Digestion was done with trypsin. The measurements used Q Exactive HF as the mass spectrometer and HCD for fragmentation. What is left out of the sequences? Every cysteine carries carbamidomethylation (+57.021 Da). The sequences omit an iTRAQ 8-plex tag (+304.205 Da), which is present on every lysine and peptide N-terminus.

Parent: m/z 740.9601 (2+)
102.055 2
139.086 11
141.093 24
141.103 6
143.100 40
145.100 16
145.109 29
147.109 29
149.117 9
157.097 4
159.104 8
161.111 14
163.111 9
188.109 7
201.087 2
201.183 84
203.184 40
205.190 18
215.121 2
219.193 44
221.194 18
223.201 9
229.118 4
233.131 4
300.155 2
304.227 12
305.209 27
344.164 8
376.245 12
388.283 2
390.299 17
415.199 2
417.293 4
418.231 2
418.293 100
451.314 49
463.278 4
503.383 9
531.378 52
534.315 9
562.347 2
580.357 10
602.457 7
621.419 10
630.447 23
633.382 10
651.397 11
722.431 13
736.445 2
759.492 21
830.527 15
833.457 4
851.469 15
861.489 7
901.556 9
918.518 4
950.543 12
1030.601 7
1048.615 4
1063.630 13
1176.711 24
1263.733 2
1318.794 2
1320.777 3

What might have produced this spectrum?
LLVEAAEK
Estimated probability: 0.99

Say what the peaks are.
imm. E: 102.055
internal EA: 201.087
internal VE: 229.118
internal VEA: 300.155
whole tag: 305.209
a1: 390.299
b1: 418.293
y1: 451.314
a2: 503.383
b2: 531.378
y2-H2O: 562.347
y2: 580.357
a3: 602.457
b3: 630.447
y3-H2O: 633.382
y3: 651.397
y4: 722.431
b4: 759.492
b5: 830.527
y5-H2O: 833.457
y5: 851.469
b6: 901.556
y6: 950.543
b7: 1030.601
y7: 1063.630

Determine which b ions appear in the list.
b1, b2, b3, b4, b5, b6 and b7.